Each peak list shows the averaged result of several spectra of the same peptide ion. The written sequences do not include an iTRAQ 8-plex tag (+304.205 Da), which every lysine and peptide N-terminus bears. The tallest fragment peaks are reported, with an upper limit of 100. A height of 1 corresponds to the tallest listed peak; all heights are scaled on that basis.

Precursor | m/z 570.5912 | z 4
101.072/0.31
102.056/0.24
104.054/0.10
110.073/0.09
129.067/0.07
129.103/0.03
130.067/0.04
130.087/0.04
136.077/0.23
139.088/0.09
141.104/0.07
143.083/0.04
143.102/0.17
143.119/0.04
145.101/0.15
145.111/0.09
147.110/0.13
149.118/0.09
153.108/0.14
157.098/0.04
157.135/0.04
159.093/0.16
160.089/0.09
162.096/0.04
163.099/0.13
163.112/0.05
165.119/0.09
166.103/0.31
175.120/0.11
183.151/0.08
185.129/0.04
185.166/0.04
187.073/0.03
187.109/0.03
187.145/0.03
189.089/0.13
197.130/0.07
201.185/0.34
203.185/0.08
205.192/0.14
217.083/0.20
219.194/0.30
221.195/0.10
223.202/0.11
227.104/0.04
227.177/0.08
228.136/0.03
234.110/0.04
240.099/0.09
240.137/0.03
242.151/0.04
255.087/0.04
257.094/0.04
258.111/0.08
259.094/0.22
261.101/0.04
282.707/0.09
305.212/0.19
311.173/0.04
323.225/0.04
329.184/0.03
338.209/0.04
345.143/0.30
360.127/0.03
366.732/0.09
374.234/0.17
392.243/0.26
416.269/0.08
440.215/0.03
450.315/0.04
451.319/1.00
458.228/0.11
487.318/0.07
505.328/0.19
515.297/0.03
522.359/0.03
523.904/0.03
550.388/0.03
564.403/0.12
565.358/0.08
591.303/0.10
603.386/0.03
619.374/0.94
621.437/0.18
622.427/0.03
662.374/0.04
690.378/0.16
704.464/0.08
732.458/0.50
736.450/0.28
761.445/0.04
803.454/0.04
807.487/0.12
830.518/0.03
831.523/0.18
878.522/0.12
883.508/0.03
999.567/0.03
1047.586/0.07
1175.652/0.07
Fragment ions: 451.319: y1 +K | 564.403: y2 +L | 282.707: y2++ | 736.450: y4 +N(deam)G | 807.487: y5 +A | 878.522: y6 +A | 392.243: b1 +S | 505.328: b2 +L | 619.374: b3 +N | 732.458: b4 +L | 831.523: b5 +V | 1047.586: b7 +SE | 1175.652: b8 +Q | 487.318: b2-H2O | 704.464: a4 | 258.111: AAN(deam) internal | 345.143: SEQ internal | 458.228: SEQL internal | 101.072: Imm-Q | 102.056: Imm-E | 305.212: whole tag
Proposed peptide: SLNLVSEQLLAAN(deam)GLK, high, 99%
Monoisotopic mass: 2278.3358 Da
Share of listed intensity explained: 45%
Bond coverage: 12 of 15
Species: Escherichia coli
Stretches of unproven order: S6-E7, N13-G14

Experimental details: The biological material was derived from Escherichia coli. MS/MS fragmentation: HCD.